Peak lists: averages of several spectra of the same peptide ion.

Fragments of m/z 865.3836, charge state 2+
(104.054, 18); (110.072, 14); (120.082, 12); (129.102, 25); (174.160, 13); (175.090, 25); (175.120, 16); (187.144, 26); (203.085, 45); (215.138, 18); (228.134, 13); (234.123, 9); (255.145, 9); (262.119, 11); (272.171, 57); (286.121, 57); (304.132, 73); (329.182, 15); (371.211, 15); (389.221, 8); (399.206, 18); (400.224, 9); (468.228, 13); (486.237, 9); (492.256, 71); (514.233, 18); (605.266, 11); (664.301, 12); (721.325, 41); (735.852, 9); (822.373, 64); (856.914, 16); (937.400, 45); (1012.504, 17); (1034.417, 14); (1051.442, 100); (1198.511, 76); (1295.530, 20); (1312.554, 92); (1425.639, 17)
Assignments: 175.120 y1+ +R, 272.171 y2+ +P, 492.256 y4+ +GY, 664.301 y6+ +GD, 721.325 y7+ +G, 822.373 y8+ +T, 203.085 b2+ +MA, 304.132 b3+ +T, 1295.530 b13+, 255.145 y2-NH3+, 286.121 b3-H2O+, 399.206 b4-H2O+, 514.233 b5-NH3+, 175.090 a2+, 187.144 int TL-CO, 215.138 int TL, 228.134 int LN, 329.182 int TLN, 400.224 int ATLN, 104.054 imm M, 120.082 imm F
Top candidate: MATLNF[Nitro]NATGGDGYPR
Assignment confidence: 99%
Chemical formula: C72H108N22O26S
Protein's organism: Escherichia coli

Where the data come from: Organism: Escherichia coli. Spectra were acquired by HCD fragmentation.